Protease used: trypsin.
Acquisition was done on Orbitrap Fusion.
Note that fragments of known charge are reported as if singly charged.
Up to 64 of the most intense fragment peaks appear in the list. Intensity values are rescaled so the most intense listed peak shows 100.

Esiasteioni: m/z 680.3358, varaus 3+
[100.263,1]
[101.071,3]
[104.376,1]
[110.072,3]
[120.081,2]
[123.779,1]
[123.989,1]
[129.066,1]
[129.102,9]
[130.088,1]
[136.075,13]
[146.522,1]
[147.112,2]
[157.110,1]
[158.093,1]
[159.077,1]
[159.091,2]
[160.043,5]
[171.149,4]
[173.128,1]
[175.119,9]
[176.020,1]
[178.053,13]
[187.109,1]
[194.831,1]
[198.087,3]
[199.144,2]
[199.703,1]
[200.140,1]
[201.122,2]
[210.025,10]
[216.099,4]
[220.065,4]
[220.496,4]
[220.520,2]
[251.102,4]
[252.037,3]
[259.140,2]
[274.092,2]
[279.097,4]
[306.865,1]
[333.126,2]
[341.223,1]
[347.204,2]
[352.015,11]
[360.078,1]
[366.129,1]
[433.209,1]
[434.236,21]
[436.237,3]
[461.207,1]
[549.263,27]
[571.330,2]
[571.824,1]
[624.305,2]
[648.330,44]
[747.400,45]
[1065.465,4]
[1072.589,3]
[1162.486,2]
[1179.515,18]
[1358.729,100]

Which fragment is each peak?
175.119 is y1 +R, 347.204 is y3 +AT, 434.236 is y4 +S, 549.263 is y5 +D, 648.330 is y6 +V, 747.400 is y7 +V, 279.097 is b2 +YD, 366.129 is b3 +S, 1065.465 is b9, 1179.515 is b10 +N, 157.110 is y1-H2O, 158.093 is y1-NH3, 259.140 is y2-NH3, 461.207 is b4-H2O, 1162.486 is b10-NH3, 251.102 is a2, 159.077 is internal SA, 171.149 is internal VV-CO, 173.128 is internal SI-CO, 199.144 is internal VV, 201.122 is internal SI, 136.075 is imm. Y

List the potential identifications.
{"YDSIKVEDDNIVVDSATR": "very high"}

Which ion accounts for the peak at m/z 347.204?
For m/z 347.204, the assignment is y3: the last 3 residues (ATR), charge 1+.